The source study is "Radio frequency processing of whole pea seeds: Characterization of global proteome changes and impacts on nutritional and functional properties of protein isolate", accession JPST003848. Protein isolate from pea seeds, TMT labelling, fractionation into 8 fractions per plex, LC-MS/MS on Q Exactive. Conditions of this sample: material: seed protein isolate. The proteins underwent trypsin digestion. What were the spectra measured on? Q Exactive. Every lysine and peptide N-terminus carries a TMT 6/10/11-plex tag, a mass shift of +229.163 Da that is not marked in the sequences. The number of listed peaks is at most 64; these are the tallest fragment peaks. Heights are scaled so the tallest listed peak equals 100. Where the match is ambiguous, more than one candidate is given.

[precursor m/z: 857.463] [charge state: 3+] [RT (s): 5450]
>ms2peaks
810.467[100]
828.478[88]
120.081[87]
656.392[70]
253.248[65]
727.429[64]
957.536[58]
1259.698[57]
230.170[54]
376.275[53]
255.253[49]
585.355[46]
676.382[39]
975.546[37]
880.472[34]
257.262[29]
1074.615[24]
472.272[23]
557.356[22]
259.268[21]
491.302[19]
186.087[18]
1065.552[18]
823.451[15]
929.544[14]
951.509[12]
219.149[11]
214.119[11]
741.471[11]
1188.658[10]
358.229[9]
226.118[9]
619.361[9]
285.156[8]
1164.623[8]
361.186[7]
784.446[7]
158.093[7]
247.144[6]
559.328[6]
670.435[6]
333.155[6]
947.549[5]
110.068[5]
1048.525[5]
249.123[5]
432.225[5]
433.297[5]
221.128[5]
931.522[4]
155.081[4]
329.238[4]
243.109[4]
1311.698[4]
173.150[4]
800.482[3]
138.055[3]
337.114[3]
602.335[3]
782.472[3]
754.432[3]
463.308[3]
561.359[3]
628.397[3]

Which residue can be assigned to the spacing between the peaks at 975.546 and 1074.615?
The interval measures 99.069 and matches valine (V), residue mass 99.068.

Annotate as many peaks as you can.
120.081 (imm F), 158.093 (int NA-CO), 186.087 (int NA), 214.119 (int VN), 219.149 (int FV-CO), 221.128 (int TF-CO), 230.170 (cleaved tag), 243.109 (int NAG), 247.144 (int FV), 249.123 (int TF), 285.156 (int VNA), 333.155 (int NAF), 358.229 (b1), 361.186 (int FVN), 376.275 (y1), 432.225 (y6-NH3^2), 472.272 (b2), 491.302 (y2), 557.356 (a3), 585.355 (b3), 602.335 (y3-NH3), 619.361 (y3), 628.397 (a4), 656.392 (b4), 676.382 (y4), 727.429 (b5), 800.482 (a6), 810.467 (b6-H2O), 823.451 (y5), 828.478 (b6), 880.472 (y6), 947.549 (a7), 951.509 (y7), 957.536 (b7-H2O), 975.546 (b7), 1048.525 (y8-NH3), 1065.552 (y8), 1074.615 (b8), 1164.623 (y9), 1188.658 (b9), 1259.698 (b10), 1311.698 (y10)

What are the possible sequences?
QNLAATFVNAFVNAGFGQDK [99%]

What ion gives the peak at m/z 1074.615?
mz=1074.615; ion=b8; description=the first 8 residues (QNLAATFV), charge 1+

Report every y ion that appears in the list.
y1, y2, y3, y4, y5, y6, y7, y8, y9 and y10.

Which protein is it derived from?
26S proteasome non-ATPase regulatory subunit 2 homolog (KIW84_073756, A0A9D4VQC8, Pisum sativum), residues 362 to 381 (not unique: other genes encoding it, 2).